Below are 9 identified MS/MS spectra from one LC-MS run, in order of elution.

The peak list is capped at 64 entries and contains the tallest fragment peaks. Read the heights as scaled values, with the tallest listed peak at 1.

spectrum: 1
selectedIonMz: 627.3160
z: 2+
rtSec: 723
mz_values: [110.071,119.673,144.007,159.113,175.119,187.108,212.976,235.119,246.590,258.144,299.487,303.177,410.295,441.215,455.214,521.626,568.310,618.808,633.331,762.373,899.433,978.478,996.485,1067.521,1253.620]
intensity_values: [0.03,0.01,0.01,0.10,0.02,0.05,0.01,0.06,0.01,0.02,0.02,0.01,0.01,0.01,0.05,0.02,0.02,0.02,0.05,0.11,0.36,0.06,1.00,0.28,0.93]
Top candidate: SVAPHETQTQR 0.99
Annotation: 175.12 is y1; 303.18 is y2; 633.33 is y5; 762.37 is y6; 899.43 is y7; 996.49 is y8; 1067.52 is y9; 187.11 is b2; 258.14 is b3; 441.22 is y7-H2O^2; 978.48 is y8-H2O; 159.11 is a2; 1253.62 is parent; 235.12 is internal-PH; 110.07 is imm(H)

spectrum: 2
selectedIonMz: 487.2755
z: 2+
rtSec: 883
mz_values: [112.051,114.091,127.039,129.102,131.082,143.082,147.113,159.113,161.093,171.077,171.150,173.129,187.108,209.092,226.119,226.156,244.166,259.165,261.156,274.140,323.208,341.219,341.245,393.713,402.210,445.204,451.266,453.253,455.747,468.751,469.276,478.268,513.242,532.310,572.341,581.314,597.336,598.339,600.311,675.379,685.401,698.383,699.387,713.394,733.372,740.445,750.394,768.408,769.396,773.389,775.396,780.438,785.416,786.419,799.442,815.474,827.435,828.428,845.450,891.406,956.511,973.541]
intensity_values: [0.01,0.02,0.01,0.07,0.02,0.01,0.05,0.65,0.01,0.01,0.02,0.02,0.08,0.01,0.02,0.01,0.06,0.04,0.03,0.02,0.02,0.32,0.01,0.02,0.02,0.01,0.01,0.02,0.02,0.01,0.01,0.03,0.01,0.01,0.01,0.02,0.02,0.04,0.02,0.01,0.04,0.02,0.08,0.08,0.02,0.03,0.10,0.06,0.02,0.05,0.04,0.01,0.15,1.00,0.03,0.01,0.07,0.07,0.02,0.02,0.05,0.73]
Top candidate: SASRPTLNK 0.90
Annotation: 147.11 is y1; 261.16 is y2; 572.34 is y5; 815.47 is y7; 402.21 is b4; 600.31 is b6; 713.39 is b7; 827.44 is b8; 129.10 is y1-H2O; 131.08 is a2; 685.40 is a7; 799.44 is a8; 478.27 is parent-H2O^2; 973.54 is parent
Further peaks fit a co-eluting peptide: SVSTQQPPK (2+), giving 187.11 is b2; 244.17 is y2; 274.14 is b3; 341.22 is y3; 469.28 is y4; 597.34 is y5; 698.38 is y6; 785.42 is y7

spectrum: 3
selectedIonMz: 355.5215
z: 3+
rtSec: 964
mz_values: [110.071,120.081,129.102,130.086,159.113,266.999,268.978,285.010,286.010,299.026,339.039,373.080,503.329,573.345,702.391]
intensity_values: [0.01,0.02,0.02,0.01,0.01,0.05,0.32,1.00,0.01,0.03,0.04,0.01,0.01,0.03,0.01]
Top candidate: SQFEAQARK 0.90
Annotation: 573.35 is y5; 702.39 is y6; 129.10 is y1-H2O; 130.09 is y1-NH3; 120.08 is imm(F)

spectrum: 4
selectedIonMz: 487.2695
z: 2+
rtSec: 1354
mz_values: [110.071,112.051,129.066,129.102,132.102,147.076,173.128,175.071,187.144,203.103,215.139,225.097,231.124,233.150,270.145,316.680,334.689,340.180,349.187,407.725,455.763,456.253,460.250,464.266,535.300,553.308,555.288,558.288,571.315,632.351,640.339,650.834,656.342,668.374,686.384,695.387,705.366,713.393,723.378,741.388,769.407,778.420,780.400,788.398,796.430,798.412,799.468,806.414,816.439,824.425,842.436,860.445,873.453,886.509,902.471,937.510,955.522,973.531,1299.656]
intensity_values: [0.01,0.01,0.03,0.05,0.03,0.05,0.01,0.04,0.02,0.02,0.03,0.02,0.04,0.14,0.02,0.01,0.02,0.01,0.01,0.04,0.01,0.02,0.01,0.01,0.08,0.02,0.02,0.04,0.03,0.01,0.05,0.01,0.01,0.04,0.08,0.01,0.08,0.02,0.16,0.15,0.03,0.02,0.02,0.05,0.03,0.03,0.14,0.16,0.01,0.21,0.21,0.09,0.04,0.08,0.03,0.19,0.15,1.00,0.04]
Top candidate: SSLKHSTTL 0.99
Annotation: 132.10 is y1; 233.15 is y2; 558.29 is y5; 686.38 is y6; 799.47 is y7; 175.07 is b2; 553.31 is b5; 640.34 is b6; 741.39 is b7; 842.44 is b8; 215.14 is y2-H2O; 668.37 is y6-H2O; 334.69 is y6-H2O^2; 270.15 is b3-H2O; 535.30 is b5-H2O; 723.38 is b7-H2O; 824.43 is b8-H2O; 147.08 is a2; 713.39 is a7; 973.53 is parent; 110.07 is imm(H)

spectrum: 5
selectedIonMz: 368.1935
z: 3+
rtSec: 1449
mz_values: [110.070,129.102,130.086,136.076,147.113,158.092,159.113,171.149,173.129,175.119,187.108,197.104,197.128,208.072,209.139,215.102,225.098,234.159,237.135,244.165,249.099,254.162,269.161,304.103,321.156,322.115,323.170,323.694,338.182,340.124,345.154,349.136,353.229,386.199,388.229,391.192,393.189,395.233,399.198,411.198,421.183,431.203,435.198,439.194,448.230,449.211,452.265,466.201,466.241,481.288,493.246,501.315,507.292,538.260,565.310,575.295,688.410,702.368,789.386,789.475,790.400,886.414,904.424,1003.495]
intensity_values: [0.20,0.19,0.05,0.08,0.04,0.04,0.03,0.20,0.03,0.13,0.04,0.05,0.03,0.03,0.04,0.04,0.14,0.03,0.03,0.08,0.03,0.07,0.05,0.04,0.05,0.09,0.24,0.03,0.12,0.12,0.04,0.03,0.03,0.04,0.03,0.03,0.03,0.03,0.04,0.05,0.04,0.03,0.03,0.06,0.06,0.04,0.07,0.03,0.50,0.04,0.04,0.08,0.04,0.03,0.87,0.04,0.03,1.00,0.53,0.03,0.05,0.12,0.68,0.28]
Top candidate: VVDSHVQYR 0.99
Annotation: 175.12 is y1; 338.18 is y2; 466.24 is y3; 565.31 is y4; 702.37 is y5; 904.42 is y7; 1003.50 is y8; 538.26 is b5; 158.09 is y1-NH3; 321.16 is y2-NH3; 448.23 is y3-H2O; 449.21 is y3-NH3; 386.20 is y6-H2O^2; 886.41 is y7-H2O; 493.25 is y8-H2O^2; 171.15 is a2; 187.11 is internal-VD-CO; 197.10 is internal-SH-CO; 209.14 is internal-HV-CO; 215.10 is internal-VD; 225.10 is internal-SH; 237.14 is internal-HV; 322.12 is internal-DSH-H2O; 340.12 is internal-DSH; 439.19 is internal-VDSH; 110.07 is imm(H); 136.08 is imm(Y)

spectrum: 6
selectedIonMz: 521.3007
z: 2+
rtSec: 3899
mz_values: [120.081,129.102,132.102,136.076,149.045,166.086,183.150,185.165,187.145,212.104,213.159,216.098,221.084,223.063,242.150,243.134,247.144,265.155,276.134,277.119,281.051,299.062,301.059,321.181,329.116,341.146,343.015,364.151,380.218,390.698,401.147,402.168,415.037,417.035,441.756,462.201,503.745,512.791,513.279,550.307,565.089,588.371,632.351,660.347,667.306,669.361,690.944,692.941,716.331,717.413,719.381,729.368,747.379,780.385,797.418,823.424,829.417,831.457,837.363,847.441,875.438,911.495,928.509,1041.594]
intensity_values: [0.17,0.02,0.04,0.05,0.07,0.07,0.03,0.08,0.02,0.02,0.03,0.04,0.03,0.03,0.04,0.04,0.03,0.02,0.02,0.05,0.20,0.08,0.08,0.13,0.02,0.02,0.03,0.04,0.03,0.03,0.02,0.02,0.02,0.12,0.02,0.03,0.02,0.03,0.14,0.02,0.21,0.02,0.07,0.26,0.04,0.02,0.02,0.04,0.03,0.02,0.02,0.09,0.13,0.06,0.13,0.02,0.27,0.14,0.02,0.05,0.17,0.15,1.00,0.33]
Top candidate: IPNEKSLQL 0.99
Annotation: 132.10 is y1; 588.37 is y5; 717.41 is y6; 831.46 is y7; 928.51 is y8; 669.36 is b6; 242.15 is y2-H2O; 243.13 is y2-NH3; 183.15 is a2; 512.79 is parent-NH3^2; 1041.59 is parent; 341.15 is internal-PNE

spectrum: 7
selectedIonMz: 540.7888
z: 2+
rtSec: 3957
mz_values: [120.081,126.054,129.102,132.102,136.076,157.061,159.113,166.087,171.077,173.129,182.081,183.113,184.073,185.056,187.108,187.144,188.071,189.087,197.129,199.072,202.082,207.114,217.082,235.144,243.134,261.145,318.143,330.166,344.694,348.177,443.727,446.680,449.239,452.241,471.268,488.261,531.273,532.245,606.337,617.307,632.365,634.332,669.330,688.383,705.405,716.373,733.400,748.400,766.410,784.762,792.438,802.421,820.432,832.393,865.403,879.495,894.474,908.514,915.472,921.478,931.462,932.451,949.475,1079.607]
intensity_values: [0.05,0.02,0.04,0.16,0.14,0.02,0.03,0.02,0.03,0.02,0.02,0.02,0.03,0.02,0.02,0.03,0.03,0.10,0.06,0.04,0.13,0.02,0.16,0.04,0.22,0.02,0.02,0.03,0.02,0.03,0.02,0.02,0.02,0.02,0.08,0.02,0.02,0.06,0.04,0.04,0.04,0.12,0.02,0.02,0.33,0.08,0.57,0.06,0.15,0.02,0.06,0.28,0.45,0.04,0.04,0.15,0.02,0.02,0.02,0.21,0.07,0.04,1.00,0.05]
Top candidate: SNIRYVSEL 0.99
Annotation: 132.10 is y1; 261.15 is y2; 348.18 is y3; 766.41 is y6; 879.50 is y7; 202.08 is b2; 471.27 is b4; 634.33 is b5; 733.40 is b6; 820.43 is b7; 949.48 is b8; 243.13 is y2-H2O; 330.17 is y3-H2O; 748.40 is y6-H2O; 184.07 is b2-H2O; 185.06 is b2-NH3; 617.31 is b5-NH3; 716.37 is b6-NH3; 802.42 is b7-H2O; 931.46 is b8-H2O; 932.45 is b8-NH3; 606.34 is a5; 705.41 is a6; 792.44 is a7; 921.48 is a8; 159.11 is internal-VS-CO; 187.11 is internal-VS; 189.09 is internal-SE-CO; 199.07 is internal-SE-H2O; 217.08 is internal-SE; 136.08 is imm(Y)

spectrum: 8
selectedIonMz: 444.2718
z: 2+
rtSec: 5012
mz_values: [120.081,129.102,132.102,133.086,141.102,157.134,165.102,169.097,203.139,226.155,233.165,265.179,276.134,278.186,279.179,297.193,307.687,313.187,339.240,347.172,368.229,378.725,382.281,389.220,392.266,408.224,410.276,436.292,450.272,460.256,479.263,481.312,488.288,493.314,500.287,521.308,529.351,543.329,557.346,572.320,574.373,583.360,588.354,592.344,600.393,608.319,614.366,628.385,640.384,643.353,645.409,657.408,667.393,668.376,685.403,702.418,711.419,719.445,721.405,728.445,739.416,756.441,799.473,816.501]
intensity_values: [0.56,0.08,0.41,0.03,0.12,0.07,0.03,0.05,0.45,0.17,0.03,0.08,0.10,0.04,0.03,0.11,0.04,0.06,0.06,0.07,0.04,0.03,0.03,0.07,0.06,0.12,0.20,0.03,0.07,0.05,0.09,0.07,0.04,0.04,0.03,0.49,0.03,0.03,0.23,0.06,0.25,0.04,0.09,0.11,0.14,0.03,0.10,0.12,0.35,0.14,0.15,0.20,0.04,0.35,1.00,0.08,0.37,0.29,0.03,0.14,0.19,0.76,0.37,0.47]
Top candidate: APKIFQAL 0.99
Annotation: 132.10 is y1; 203.14 is y2; 719.45 is y6; 816.50 is y7; 169.10 is b2; 297.19 is b3; 410.28 is b4; 557.35 is b5; 279.18 is b5^2; 685.40 is b6; 756.44 is b7; 378.73 is b7^2; 313.19 is y3-H2O; 460.26 is y4-H2O; 702.42 is y6-NH3; 799.47 is y7-NH3; 392.27 is b4-H2O; 667.39 is b6-H2O; 668.38 is b6-NH3; 739.42 is b7-NH3; 141.10 is a2; 382.28 is a4; 529.35 is a5; 657.41 is a6; 728.45 is a7; 226.16 is internal-PK; 276.13 is internal-FQ; 339.24 is internal-PKI; 347.17 is internal-FQA; 389.22 is internal-IFQ; 614.37 is internal-PKIFQ; 120.08 is imm(F)

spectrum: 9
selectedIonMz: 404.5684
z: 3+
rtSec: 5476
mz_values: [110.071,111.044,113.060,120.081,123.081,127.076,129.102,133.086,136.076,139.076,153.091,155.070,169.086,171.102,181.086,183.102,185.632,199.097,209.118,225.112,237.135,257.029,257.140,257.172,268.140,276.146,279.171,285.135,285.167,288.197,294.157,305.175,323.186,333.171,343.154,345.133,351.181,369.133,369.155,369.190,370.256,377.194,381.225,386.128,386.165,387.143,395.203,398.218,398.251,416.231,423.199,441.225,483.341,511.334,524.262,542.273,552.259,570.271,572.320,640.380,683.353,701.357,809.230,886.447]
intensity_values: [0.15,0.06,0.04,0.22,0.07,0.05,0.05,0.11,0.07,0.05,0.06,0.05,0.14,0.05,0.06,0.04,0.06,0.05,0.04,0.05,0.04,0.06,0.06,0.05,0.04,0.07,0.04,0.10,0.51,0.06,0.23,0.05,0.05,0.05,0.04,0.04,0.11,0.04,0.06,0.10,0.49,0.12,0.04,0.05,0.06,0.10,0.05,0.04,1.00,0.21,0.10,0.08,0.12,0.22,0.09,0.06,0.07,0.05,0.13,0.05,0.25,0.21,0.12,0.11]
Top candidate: RQILEGVHFL 0.99
Annotation: 279.17 is y2; 416.23 is y3; 572.32 is y5; 701.36 is y6; 351.18 is y6^2; 285.17 is b2; 398.25 is b3; 511.33 is b4; 640.38 is b5; 398.22 is y3-H2O; 683.35 is y6-H2O; 268.14 is b2-NH3; 381.23 is b3-NH3; 257.17 is a2; 370.26 is a3; 483.34 is a4; 237.14 is internal-VH; 257.14 is internal-HF-CO; 285.14 is internal-HF; 294.16 is internal-GVH; 423.20 is internal-EGVH; 441.23 is internal-GVHF; 110.07 is imm(H); 120.08 is imm(F)

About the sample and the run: Organism(s): Homo sapiens. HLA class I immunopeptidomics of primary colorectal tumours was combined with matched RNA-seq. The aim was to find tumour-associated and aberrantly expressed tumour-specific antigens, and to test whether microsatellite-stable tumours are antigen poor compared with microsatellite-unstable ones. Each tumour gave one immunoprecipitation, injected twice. Sample details: material: primary tumor tissue (colon); clinical group: gastrointestinal stromal tumor; extract: HLA class I peptides (W6/32 immunoprecipitation). No protease was used to prepare these peptides. The instrument was Orbitrap Ascend.